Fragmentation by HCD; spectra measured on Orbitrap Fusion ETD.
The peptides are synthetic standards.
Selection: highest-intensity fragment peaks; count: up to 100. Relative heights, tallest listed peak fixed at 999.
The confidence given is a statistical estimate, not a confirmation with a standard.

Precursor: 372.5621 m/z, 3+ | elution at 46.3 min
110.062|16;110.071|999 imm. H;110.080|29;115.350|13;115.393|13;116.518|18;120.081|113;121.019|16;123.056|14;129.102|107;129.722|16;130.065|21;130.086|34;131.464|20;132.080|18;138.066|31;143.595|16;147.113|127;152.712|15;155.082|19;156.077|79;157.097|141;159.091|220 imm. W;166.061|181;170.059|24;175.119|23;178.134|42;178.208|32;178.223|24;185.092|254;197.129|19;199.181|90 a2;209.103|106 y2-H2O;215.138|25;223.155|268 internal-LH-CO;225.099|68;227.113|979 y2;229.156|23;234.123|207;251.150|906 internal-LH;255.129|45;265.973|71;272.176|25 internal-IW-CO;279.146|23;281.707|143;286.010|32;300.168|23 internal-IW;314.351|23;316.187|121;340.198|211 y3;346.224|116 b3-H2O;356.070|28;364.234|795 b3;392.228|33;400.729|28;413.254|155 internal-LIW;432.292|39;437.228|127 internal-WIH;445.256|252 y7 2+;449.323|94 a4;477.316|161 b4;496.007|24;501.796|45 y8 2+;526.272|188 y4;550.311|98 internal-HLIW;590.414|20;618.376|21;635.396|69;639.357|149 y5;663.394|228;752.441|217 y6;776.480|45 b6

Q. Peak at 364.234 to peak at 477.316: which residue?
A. With a residue mass of 113.084, leucine or isoleucine (L/I) matches the gap of 113.082.

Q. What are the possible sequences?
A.
  LLHLIWIHA [0.99]

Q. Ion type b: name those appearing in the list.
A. b3, b4 and b6.

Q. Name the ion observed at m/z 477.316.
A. That's b4 at m/z 477.316, in other words the first 4 residues (LLHL), charge 1+.

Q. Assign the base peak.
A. The annotation at m/z 110.071 is imm. H, which stands for the immonium ion of histidine.